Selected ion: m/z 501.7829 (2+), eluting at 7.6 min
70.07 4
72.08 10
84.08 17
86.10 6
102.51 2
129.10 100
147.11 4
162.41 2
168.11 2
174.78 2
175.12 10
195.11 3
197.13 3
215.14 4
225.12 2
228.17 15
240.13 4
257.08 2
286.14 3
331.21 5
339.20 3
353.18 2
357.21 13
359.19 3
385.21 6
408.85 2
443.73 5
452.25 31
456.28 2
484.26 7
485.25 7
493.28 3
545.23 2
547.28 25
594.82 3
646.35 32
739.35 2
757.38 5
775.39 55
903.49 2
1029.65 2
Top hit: VKEVSEVGR (very high)
Elemental formula: C42H75N13O15; Mass error: +0.7 ppm; Observed mass: 1001.551 Da; Residues the ladder does not order: S5-E6, V7-G8
Fragment annotation:
| m/z | ion |
|---|---|
| 72.08 | immonium V |
| 84.08 | immonium K-NH3 |
| 175.12 | y1 |
| 228.17 | b2 |
| 286.14 | int(EVG) |
| 331.21 | y3 |
| 339.20 | b3-H2O |
| 357.21 | b3 |
| 443.73 | y8-NH3(2+) |
| 452.25 | y8(2+) |
| 456.28 | b4 |
| 547.28 | y5 |
| 646.35 | y6 |
| 757.38 | y7-H2O |
| 775.39 | y7 |
| 903.49 | y8 |

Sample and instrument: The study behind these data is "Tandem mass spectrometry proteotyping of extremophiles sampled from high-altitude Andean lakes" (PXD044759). Environmental isolates cultivated from high-altitude Andean lakes were identified by tandem mass spectrometry proteotyping and compared with 16S rRNA gene sequencing. This dataset holds the shotgun proteome of isolate SS13, a potential new genus related to Chromatiaceae/Alteromonadaceae, searched against a Rheinheimera pan-proteome and its own genome-derived database. Recorded for this sample: organism: unclassified Chromatiaceae bacterium; strain: isolate SS13; material: cells. Proteolytic enzyme: trypsin. MS instrument: Q Exactive HF.